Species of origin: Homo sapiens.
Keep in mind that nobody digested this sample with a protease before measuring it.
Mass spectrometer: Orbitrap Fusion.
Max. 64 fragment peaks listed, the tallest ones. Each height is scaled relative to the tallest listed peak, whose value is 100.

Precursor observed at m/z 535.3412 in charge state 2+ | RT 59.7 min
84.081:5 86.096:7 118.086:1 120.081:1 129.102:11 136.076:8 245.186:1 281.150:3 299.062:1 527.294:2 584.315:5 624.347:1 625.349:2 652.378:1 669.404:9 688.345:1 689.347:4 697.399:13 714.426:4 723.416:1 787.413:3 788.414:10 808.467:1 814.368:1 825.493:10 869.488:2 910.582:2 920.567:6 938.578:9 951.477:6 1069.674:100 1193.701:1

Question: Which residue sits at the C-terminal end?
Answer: Leucine or isoleucine, i.e. L/I.

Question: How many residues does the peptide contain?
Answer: Residue count: 9.

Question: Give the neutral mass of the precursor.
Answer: Take the m/z, subtract 1.00728, multiply what remains by 2, and you get 1068.668 Da.

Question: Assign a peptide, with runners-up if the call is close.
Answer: RQIEGLKLL
Match confidence: very strong, 99%
Not ruled out: none found

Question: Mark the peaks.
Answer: 245.186 -> y2 | 527.294 -> b4 | 584.315 -> b5 | 697.399 -> b6 | 825.493 -> b7 | 938.578 -> b8 | 808.467 -> b7-NH3 | 920.567 -> b8-H2O | 669.404 -> a6 | 910.582 -> a8 | 1069.674 -> precursor | 84.081 -> K-NH3 immonium | 86.096 -> L/I immonium

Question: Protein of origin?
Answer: Lon protease homolog 2, peroxisomal (LONP2, Q86WA8), residues 220 to 228.

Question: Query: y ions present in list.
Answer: y2.

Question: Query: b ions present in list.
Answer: b4, b5, b6, b7 and b8.